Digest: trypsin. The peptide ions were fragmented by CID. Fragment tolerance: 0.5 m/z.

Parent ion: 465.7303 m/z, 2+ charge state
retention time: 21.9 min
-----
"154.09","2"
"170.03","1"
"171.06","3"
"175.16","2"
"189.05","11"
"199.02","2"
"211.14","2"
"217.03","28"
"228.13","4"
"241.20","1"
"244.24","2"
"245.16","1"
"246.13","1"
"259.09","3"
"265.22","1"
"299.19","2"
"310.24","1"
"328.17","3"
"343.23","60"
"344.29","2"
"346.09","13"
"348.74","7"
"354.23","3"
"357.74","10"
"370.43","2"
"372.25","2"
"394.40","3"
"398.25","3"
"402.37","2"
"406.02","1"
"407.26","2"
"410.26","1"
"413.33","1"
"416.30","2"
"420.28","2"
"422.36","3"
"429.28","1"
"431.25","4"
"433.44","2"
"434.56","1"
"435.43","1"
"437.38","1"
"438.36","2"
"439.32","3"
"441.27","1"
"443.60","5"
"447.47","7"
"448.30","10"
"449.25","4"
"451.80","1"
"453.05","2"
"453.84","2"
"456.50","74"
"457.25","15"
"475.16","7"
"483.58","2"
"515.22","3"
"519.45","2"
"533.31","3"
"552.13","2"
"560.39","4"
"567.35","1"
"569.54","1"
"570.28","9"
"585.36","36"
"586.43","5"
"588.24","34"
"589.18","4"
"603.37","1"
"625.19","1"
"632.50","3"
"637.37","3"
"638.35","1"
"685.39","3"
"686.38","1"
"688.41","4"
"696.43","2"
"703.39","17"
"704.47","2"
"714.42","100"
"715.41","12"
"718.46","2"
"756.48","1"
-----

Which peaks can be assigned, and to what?
y6 714.42
precursor-H2O^2 456.50
y3 343.23
y5 585.36
b5 588.24
b2 217.03
b3 346.09
y6 13C 715.41
a2 189.05
y6^2 357.74
b5-H2O 570.28
b4 475.16
y5 13C 586.43
y2-H2O 228.13
b5 13C 589.18
b6 685.39
y4-NH3 439.32
b3-H2O 328.17
b2-H2O 199.02
y6-H2O 696.43
b6 13C 686.38

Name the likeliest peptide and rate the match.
{"SEEELPAR": "very high"}

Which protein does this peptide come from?
Glutamate synthase (NADPH/NADH) small chain (SAMN02745229_00054, A0A1M5PPK3, Butyrivibrio fibrisolvens), residues 316 to 323.

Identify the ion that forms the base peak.
m/z: 714.42 | Ion: y6 | Description: the last 6 residues (EELPAR), charge 1+

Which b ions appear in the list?
b2, b3, b4, b5 and b6.

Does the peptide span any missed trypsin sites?
Zero missed sites.